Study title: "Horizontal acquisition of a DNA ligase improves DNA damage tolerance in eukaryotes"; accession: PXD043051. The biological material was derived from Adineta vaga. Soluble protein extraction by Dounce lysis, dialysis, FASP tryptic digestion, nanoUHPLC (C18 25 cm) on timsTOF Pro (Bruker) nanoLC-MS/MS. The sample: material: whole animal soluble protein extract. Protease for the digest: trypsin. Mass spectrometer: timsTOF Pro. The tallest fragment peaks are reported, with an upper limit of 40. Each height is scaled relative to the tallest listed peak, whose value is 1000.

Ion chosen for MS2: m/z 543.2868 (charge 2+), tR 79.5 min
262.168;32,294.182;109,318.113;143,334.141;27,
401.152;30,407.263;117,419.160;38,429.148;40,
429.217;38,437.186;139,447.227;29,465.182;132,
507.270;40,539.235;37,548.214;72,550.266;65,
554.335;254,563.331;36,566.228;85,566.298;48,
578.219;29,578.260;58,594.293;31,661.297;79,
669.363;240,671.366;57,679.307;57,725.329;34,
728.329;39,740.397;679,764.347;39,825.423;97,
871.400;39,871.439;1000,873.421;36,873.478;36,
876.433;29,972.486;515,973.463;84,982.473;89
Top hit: LTMADFIFK 0.99
Chemical formula: C52H80N10O13S | Monoisotopic mass: 1084.5627 Da | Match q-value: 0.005 | Measured neutral mass: 1084.559 Da | Order taken from the database: F8-K9
Peak assignments: 294.182 -> y(2), 318.113 -> MAD internal, 334.141 -> ADF internal, 407.263 -> y(3), 419.160 -> TMAD internal, 447.227 -> ADFI internal, 465.182 -> MADF internal, 554.335 -> y(4), 661.297 -> b(6)-H2O, 669.363 -> y(5), 679.307 -> b(6), 740.397 -> y(6), 871.439 -> y(7), 972.486 -> y(8)